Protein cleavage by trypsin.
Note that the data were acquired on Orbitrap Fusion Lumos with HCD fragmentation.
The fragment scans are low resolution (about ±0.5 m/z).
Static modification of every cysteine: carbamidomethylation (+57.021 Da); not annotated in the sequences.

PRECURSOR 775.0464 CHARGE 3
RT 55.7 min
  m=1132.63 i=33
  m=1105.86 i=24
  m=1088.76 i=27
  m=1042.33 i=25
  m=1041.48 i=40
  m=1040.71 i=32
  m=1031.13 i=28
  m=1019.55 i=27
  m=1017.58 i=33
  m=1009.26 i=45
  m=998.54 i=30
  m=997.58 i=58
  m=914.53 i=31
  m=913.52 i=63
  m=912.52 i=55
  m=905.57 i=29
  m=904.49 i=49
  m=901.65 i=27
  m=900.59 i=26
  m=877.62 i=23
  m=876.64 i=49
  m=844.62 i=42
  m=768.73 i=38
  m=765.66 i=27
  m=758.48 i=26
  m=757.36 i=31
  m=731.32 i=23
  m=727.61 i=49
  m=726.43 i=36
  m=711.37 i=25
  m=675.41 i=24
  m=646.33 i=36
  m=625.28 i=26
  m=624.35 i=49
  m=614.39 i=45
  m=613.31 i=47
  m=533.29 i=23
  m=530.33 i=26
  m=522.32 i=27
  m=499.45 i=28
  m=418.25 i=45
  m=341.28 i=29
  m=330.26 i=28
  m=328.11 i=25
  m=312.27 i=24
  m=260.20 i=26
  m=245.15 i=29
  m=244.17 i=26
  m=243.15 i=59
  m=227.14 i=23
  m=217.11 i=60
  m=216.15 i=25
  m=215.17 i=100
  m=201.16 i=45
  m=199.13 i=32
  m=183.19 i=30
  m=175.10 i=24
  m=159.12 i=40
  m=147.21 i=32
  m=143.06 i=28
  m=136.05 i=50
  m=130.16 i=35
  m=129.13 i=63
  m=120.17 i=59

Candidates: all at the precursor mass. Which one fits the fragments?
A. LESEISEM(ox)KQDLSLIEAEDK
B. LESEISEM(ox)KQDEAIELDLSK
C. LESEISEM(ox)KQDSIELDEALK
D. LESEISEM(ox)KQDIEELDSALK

Answer: D

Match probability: 0.99
Identified fragments: a2 215.17, y1-18 129.13, b2 243.15, y8 904.49, y15(2+) 876.64, y4 418.25, y18(2+) 1041.48, y13(2+) 768.73, y6 646.33, y9 1017.58, y10 1132.63, y1 147.21, y8 13C 905.57, b3 330.26, y2 260.20, b3-18 312.27, y19(2+) 1105.86, y5 533.29